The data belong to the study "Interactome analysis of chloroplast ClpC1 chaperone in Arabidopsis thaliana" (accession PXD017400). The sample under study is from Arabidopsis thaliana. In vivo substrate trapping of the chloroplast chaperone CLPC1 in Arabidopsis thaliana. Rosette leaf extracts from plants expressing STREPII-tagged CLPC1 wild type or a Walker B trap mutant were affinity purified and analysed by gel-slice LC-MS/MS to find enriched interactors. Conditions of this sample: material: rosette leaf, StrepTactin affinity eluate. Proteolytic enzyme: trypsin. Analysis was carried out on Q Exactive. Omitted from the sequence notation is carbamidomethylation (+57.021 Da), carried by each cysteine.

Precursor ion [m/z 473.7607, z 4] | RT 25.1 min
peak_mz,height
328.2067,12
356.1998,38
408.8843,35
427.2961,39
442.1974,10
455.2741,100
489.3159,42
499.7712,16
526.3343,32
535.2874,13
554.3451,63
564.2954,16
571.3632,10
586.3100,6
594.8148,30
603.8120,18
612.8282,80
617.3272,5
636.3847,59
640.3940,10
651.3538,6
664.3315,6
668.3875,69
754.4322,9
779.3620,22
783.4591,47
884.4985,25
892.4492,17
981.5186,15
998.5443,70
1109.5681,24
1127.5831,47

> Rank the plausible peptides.
#1 RQAVVNPENTFFSVKR, 99%

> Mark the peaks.
455.2741 b4 | 612.8282 y10^2 | 998.5443 y8 | 668.3875 b6 | 554.3451 b5 | 636.3847 y5 | 1127.5831 y9 | 783.4591 y6 | 489.3159 y4 | 356.1998 b3 | 408.8843 y10^3 | 884.4985 y7 | 1109.5681 b10 | 603.8120 y10-H2O^2 | 499.7712 y8^2 | 564.2954 y9^2 | 981.5186 y8-NH3 | 328.2067 a3 | 640.3940 a6 | 442.1974 internal-PENT | 651.3538 b6-NH3

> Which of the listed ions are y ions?
y4, y5, y6, y7, y8, y9 and y10.

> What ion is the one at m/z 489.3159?
mz=489.3159; ion=y4; description=the last 4 residues (SVKR), charge 1+